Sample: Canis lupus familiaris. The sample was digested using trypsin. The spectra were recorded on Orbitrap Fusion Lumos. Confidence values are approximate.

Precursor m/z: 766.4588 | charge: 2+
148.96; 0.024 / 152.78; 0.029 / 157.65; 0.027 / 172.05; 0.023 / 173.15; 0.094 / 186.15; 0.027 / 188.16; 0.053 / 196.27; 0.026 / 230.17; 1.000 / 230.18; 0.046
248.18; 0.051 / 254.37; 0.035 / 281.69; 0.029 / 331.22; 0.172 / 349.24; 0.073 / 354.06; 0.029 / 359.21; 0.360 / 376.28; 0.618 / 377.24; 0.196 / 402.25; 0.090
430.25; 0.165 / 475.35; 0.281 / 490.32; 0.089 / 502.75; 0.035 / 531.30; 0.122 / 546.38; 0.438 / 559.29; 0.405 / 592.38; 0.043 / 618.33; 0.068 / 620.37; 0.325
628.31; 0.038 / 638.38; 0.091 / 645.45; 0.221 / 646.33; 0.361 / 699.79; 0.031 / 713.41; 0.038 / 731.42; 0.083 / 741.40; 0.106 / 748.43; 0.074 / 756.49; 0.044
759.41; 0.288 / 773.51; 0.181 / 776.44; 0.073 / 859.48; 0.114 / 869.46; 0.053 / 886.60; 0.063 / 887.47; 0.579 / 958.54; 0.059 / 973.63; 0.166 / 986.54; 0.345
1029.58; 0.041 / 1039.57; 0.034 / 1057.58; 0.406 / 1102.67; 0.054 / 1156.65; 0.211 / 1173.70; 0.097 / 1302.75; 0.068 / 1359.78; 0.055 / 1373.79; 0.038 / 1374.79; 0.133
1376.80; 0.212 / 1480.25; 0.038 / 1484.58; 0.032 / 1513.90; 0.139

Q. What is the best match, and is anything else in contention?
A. (tmt)-EAESLQVAVK(tmt) [confident, 99%]

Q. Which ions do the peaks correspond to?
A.
whole tag	230.17
y1	376.28
b6	887.47
y3	546.38
b8	1057.58
b3	559.29
b4	646.33
b1	359.21
b7	986.54
b5	759.41
y2	475.35
y4	645.45
b9	1156.65
y5	773.51
a1	331.22
y7	973.63
b2	430.25
a3	531.30
a6	859.48
b5-H2O	741.40
y9	1173.70
a2	402.25
a5	731.42
a4	618.33
y6	886.60
y8	1102.67
b6-H2O	869.46
y5-NH3	756.49
a8	1029.58
b4-H2O	628.31
b8-H2O	1039.57

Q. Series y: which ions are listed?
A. y1, y2, y3, y4, y5, y6, y7, y8 and y9.

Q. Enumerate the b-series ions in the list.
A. b1, b2, b3, b4, b5, b6, b7, b8 and b9.

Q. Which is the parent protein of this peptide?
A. Rho guanine nucleotide exchange factor 28 (ARHGEF28, A0A8I3MXJ0), residues 1313 to 1322; the same sequence is also encoded elsewhere (other genes: 6).